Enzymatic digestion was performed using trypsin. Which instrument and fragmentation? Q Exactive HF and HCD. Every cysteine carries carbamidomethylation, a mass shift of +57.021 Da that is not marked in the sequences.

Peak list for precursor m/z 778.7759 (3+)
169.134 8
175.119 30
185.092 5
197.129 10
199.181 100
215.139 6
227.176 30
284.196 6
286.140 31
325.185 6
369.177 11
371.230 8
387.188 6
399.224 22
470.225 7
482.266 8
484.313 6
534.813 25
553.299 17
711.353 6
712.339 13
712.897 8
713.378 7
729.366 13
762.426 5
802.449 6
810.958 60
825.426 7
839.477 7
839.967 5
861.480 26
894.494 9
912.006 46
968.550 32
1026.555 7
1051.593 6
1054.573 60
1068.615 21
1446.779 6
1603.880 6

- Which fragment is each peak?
  169.134 -> PV-28 internal, 175.119 -> y1, 197.129 -> PV internal, 199.181 -> a2, 215.139 -> LT internal, 227.176 -> b2, 284.196 -> b3, 286.140 -> IGD internal, 325.185 -> PVGA internal, 371.230 -> a4, 387.188 -> GDLT internal, 399.224 -> b4, 534.813 -> y9^2+, 553.299 -> PVGALD internal, 711.353 -> y6-18, 712.339 -> y6-17, 712.897 -> y13^2+, 729.366 -> y6, 762.426 -> y14^2+, 802.449 -> y15-17^2+, 810.958 -> y15^2+, 825.426 -> y7-17, 861.480 -> y16^2+, 912.006 -> y17^2+, 968.550 -> y18^2+, 1051.593 -> y9-17, 1054.573 -> y20^2+, 1068.615 -> y9, 1603.880 -> y15-17

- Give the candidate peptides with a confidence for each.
  - LIGDLTTPVGALDLLLPGERDR 99%

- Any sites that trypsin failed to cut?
  1, on the C-terminal side of R20.

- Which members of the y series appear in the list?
  y1, y6, y9, y13, y14, y15, y16, y17, y18 and y20.